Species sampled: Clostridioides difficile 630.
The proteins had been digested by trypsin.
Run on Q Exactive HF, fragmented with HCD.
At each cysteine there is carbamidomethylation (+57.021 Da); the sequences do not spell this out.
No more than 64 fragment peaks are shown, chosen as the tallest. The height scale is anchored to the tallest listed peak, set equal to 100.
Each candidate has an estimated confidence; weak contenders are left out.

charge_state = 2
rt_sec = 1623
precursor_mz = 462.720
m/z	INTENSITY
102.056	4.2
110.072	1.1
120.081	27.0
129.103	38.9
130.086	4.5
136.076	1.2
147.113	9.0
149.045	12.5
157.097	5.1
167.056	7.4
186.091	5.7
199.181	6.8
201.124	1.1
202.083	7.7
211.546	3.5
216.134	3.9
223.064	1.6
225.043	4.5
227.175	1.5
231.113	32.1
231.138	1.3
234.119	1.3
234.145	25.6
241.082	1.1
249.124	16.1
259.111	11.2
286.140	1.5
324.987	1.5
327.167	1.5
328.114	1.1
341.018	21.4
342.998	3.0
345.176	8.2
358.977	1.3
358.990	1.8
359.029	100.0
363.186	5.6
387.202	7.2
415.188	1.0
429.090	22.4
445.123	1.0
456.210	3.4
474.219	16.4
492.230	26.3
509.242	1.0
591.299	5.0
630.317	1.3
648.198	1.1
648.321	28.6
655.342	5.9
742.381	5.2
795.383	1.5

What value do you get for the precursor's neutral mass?
A neutral mass of 923.425 Da follows from (m/z − 1.00728) × 2.

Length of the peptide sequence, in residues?
8 residues long.

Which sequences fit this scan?
EFGVEESK
Estimated confidence: secure

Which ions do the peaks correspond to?
129.103,y_1-H2O
648.321,y_6
120.081,imm F
492.230,y_4
234.145,y_2
474.219,y_4-H2O
249.124,a_2
259.111,b_2-H2O
147.113,y_1
345.176,y_3-H2O
363.186,y_3
591.299,y_5
130.086,y_1-NH3
102.056,a_1
216.134,y_2-H2O
795.383,y_7
286.140,GVE internal

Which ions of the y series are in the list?
y1, y2, y3, y4, y5, y6 and y7.

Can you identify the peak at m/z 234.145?
Identity of m/z 234.145: y_2 - the last 2 residues (SK), charge 1+.

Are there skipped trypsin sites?
The peptide contains none.

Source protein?
Aldehyde-alcohol dehydrogenase (adhE1, Q184F6), residues 819 to 826.